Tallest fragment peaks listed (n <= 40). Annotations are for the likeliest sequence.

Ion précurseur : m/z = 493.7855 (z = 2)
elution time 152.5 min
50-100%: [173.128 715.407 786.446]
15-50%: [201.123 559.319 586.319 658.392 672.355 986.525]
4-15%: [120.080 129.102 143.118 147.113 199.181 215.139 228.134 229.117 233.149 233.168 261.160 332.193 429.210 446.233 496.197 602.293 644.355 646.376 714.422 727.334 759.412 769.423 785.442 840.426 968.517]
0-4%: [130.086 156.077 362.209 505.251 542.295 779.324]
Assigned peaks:
- y8, 786.446
- a2, 173.128
- y7, 715.407
- b2, 201.123
- y5, 559.319
- y6, 658.392
- y1-H2O, 129.102
- y4, 446.233
- b8, 769.423
- int LN, 228.134
- y3, 332.193
- y1, 147.113
- y4-NH3, 429.210
- y5-NH3, 542.295
- y1-NH3, 130.086
What it could be:
1) SLAGVLNNAK	confident, 99%
Mods: none; Molecular formula: C42H75N13O14; Order not shown by the fragments: S1-L2

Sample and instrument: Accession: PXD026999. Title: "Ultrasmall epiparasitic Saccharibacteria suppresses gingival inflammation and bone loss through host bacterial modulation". The sample under study is from Schaalia odontolytica. Protease: trypsin. The instrument in this experiment was Orbitrap Fusion.